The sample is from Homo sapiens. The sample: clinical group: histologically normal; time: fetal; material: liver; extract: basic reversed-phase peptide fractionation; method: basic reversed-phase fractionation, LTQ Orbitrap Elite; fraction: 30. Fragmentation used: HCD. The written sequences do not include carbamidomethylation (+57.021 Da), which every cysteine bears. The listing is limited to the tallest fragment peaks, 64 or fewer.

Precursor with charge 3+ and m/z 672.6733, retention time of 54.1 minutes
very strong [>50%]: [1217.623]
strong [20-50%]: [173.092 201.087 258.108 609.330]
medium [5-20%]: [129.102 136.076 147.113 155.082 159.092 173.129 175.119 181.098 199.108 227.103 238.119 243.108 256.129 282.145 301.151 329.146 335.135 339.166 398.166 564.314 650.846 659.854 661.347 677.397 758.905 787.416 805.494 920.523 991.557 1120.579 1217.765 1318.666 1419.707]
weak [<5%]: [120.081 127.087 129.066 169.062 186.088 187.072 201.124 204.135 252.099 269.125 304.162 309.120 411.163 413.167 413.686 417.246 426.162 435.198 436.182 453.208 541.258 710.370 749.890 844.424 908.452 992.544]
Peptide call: AEGANGPTTPEADKIFLER (99%)
Monoisotopic mass: 2014.9960 Da
Precursor mass error: +1.0 ppm
Explained intensity: 61%
Precursor neutral mass: 2014.998 Da
Residues the ladder does not order: A1-E2, P7-T8, P10-E11
Assignments: {"120.081": "F immonium", "127.087": "int(GP-CO)", "129.066": "int(GA)", "155.082": "int(GP)", "169.062": "int(EG-H2O)", "173.092": "a2", "175.119": "y1", "181.098": "int(PT-H2O)", "186.088": "int(AN)", "187.072": "int(EG)", "199.108": "int(PT)", "201.087": "b2", "227.103": "int(PE)", "238.119": "int(GPT-H2O)", "243.108": "int(GAN)", "256.129": "int(GPT)", "258.108": "b3", "269.125": "int(NGP)", "301.151": "a4", "304.162": "y2", "329.146": "b4", "413.167": "int(PEAD)", "417.246": "y3", "426.162": "b5-NH3", "541.258": "int(PEADK)", "564.314": "y4", "609.330": "y10++", "650.846": "y11-H2O++", "659.854": "y11++", "677.397": "y5", "758.905": "y13++", "787.416": "y14++", "805.494": "y6", "920.523": "y7", "991.557": "y8"}